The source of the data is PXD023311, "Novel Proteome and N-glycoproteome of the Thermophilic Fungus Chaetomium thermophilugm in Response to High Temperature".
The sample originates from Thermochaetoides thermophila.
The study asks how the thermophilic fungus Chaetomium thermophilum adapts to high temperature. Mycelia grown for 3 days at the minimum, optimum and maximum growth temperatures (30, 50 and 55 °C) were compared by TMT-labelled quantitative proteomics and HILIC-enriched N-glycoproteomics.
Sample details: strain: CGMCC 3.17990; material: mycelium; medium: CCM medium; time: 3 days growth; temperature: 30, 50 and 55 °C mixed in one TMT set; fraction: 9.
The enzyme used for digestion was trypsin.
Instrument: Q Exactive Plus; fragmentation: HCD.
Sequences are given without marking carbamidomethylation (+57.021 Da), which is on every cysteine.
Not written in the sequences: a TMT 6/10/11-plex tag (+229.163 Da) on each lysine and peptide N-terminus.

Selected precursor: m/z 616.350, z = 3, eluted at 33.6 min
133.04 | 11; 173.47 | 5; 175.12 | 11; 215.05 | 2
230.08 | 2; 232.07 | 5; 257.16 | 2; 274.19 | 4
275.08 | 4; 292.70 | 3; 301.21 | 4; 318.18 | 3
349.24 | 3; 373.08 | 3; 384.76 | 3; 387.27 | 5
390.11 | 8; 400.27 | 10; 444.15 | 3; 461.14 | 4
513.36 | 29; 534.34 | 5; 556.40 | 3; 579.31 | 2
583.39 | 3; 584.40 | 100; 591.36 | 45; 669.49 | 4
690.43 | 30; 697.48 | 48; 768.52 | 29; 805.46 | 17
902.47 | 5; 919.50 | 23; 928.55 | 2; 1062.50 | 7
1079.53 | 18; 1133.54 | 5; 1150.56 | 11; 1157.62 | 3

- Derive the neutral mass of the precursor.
  1846.028 Da, obtained as 3 × (m/z − 1.00728).

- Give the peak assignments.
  {"C(cam) immonium": 133.04, "y1": 175.12, "int ND": 230.08, "int AC": 232.07, "y2-17": 257.16, "y2": 274.19, "int CN": 275.08, "b1": 301.21, "int GFL": 318.18, "y3": 387.27, "int CND": 390.11, "b2": 400.27, "int ACND": 461.14, "b3": 513.36, "y4": 534.34, "a4": 556.40, "b4": 584.40, "y5": 591.36, "a5": 669.49, "y6": 690.43, "b5": 697.48, "b6": 768.52, "y7": 805.46, "y8-17": 902.47, "y8": 919.50, "b7": 928.55, "y9-17": 1062.50, "y9": 1079.53, "y10-17": 1133.54, "y10": 1150.56, "b9": 1157.62}

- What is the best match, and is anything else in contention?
  AVLAIACNDVGFLVR
P(correct): 0.99

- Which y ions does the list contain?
  y1, y2, y3, y4, y5, y6, y7, y8, y9 and y10.

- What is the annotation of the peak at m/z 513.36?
  At m/z 513.36 the ion is b3, which denotes the first 3 residues (AVL), charge 1+.

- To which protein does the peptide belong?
  Acylphosphatase-like domain-containing protein (CTHT_0009720, G0S0E4, Chaetomium thermophilum), residues 417 to 431.